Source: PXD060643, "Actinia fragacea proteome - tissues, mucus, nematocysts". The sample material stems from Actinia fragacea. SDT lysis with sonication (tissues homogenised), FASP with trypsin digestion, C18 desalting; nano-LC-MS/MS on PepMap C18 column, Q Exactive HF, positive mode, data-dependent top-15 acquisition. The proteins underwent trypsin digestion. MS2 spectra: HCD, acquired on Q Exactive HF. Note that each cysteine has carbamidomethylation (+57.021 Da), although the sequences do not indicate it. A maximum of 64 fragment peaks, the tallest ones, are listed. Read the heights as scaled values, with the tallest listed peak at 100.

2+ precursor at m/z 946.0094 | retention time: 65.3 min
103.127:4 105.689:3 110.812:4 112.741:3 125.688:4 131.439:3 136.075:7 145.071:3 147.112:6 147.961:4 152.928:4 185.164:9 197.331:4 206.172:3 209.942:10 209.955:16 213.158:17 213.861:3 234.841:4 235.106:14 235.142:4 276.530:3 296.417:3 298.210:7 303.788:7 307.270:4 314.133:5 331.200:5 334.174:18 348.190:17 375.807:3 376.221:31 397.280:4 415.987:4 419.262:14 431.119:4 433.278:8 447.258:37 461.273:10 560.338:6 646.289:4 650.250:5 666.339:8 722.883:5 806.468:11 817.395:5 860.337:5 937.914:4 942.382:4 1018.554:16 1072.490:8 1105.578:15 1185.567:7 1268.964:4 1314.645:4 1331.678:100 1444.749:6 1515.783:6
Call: IVYALPESPDGNYVLLK
P(correct): 99%
Elemental formula: C89H139N19O26
Mass error: -5.1 ppm
Matched intensity: 66%
Measured neutral mass: 1890.004 Da
Explained peaks: y1 at 147.112, y7 at 806.468, y9 at 1018.554, y10 at 1105.578, y12 at 1331.678, y12^2+ at 666.339, y13 at 1444.749, y13^2+ at 722.883, y14 at 1515.783, b2 at 213.158, b3 at 376.221, b4 at 447.258, b5 at 560.338, y12-17 at 1314.645, a2 at 185.164, a4 at 419.262, YA internal at 235.106, PES internal at 314.133, VYA internal at 334.174, YAL internal at 348.190, imm Y at 136.075